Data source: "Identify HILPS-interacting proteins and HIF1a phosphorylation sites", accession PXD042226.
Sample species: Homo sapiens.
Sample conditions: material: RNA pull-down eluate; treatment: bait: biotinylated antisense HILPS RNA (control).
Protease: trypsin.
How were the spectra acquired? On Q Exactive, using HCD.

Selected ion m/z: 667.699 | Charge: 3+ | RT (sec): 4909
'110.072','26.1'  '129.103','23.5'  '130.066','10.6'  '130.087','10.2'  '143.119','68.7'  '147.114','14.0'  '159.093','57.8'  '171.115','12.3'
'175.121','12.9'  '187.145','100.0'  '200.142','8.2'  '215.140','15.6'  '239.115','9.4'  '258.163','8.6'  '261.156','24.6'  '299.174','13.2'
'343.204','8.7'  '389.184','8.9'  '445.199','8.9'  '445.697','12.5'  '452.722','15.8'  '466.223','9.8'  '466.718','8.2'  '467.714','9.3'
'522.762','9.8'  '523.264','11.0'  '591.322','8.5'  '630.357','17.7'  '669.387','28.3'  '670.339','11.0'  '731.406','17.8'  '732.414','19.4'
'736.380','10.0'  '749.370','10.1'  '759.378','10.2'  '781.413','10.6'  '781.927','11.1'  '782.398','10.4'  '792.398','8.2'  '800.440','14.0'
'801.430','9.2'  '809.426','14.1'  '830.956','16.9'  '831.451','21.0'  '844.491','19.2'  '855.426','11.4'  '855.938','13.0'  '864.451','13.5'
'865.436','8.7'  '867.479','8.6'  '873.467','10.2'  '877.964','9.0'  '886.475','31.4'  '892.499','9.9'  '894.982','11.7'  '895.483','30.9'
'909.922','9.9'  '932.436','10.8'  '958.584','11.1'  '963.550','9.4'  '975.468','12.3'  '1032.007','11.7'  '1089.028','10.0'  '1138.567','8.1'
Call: TIQVENSHLILTGAGALNK with a sodium ion in place of a proton (+21.982 Da); the site is not settled
Est. probability: 0.90
Protein match: Acetyl-CoA carboxylase 1 (ACACA, Q13085); Precursor neutral mass: 2000.075 Da
Assignments: {"imm. H": 110.072, "y1-H2O": 129.103, "y1-NH3": 130.087, "y1": 147.114, "a2": 187.145, "b2": 215.140, "y2": 261.156, "int. ALN": 299.174, "b3": 343.204, "b8²⁺": 466.223, "b9²⁺": 522.762, "b9²⁺ 13C": 523.264, "y7": 630.357, "y8": 731.406, "y9": 844.491}